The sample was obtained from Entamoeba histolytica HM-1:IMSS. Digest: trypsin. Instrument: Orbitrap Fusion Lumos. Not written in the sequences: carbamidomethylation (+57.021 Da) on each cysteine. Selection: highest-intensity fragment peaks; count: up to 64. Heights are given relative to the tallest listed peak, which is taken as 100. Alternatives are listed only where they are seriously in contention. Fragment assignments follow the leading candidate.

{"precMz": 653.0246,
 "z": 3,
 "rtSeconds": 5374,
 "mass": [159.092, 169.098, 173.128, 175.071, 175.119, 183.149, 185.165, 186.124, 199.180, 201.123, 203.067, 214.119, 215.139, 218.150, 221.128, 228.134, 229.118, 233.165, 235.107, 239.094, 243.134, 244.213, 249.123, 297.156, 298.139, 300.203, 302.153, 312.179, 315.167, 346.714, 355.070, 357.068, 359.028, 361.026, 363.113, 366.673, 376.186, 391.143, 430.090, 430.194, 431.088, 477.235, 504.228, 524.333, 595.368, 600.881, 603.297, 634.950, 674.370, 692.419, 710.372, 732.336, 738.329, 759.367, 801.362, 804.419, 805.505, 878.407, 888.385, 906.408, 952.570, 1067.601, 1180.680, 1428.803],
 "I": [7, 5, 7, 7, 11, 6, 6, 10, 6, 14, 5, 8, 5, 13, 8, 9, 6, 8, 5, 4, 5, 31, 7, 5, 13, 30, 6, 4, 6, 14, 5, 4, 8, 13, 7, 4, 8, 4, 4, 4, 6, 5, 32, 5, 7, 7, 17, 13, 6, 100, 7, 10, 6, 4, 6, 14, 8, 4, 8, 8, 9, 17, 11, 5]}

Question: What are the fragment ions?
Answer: 692.42 is y(6); 1067.60 is y(9); 346.71 is y(6)²⁺; 298.14 is b(3)-H2O; 175.12 is y(1); 1180.68 is y(10); 952.57 is y(8); 376.19 is internal FID; 805.51 is y(7); 595.37 is y(5); 175.07 is a(2); 315.17 is internal SIN; 1428.80 is y(12); 524.33 is y(4); 203.07 is b(2); 297.16 is internal SIN-H2O; 477.24 is internal TFID; 312.18 is y(2); 430.19 is b(4); 759.37 is b(7)-H2O

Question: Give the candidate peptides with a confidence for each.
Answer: DSINVTFIDFIPAVLHR (prob. 0.99)

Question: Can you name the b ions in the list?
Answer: b2 and b4.

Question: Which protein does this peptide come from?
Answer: Trs120/TRAPPC9 first Ig-like domain-containing protein (EHI_068540, C4LU45), residues 794 to 810.